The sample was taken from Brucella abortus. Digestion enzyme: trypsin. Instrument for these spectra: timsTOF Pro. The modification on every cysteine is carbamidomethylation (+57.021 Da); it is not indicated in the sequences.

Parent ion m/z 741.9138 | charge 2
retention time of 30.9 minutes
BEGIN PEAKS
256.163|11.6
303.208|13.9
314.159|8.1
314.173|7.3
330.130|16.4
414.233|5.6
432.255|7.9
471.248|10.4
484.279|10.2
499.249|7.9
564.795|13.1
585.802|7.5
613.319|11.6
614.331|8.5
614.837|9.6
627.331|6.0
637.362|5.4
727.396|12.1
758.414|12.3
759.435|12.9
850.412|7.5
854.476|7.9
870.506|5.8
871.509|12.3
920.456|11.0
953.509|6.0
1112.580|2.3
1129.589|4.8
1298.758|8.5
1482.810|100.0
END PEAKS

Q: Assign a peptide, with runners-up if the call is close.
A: ALAVEELPEVEKR
Conf.: 99%
Next best: n/a

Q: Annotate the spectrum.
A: 256.163 = b3; 303.208 = y2; 432.255 = y3; 484.279 = b5; 564.795 = y9(2+); 613.319 = b6; 614.331 = y10(2+); 614.837 = y10(2+) iso1; 870.506 = y7; 1482.810 = p

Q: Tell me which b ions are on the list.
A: b3, b5 and b6.

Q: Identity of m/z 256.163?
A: m/z 256.163: b3, the first 3 residues (ALA), charge 1+.

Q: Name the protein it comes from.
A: Peptide chain release factor 1 (prfA, Q57B22), residues 77 to 89.

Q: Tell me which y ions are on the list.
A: y2, y3, y7, y9 and y10.